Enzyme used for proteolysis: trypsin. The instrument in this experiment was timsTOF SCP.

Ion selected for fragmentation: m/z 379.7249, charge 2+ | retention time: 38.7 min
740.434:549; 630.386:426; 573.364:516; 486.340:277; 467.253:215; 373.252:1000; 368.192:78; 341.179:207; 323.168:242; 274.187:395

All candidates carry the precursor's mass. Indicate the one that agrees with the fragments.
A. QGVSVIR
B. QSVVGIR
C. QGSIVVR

C, i.e. QGSIVVR.

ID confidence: confident, 99%
Fragment matches: 274.187 [y2] | 368.192 [b4-H2O] | 373.252 [y3] | 467.253 [b5-H2O] | 486.340 [y4] | 573.364 [y5] | 630.386 [y6]